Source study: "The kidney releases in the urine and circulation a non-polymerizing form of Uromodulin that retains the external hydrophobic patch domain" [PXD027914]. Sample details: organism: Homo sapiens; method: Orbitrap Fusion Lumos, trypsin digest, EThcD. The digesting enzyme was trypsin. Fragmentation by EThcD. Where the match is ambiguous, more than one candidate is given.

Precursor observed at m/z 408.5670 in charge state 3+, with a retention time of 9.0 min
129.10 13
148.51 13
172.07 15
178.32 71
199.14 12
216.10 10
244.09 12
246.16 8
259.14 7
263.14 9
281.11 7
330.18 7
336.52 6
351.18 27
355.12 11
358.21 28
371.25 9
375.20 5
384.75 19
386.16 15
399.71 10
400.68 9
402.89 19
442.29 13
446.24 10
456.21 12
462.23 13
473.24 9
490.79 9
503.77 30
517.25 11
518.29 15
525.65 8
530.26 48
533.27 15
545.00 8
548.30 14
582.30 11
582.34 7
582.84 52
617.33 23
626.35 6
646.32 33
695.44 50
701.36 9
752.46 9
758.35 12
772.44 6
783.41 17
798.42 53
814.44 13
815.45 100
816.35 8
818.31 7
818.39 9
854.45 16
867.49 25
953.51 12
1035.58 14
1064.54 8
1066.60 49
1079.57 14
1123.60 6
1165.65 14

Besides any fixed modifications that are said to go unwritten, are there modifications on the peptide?
No, none to report.

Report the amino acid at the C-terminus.
That is arginine (R).

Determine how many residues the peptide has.
A total of 11 residues.

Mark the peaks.
384.75 y7++; 490.79 y9++ +PD; 548.30 y10++ +D; 371.25 z3 +VIR; 442.29 z4 +A; 695.44 z6 +RP; 752.46 z7 +G; 867.49 z8 +D; 1079.57 z10 +DP; 456.21 b4; 358.21 c3 +KDP; 473.24 c4 +D; 530.26 c5 +G; 783.41 c7 +RP; 854.45 c8 +A; 953.51 c9 +V; 1066.60 c10 +I; 402.89 p-NH3+++

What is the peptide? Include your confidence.
KDPDGRPAVIR - confident, 99%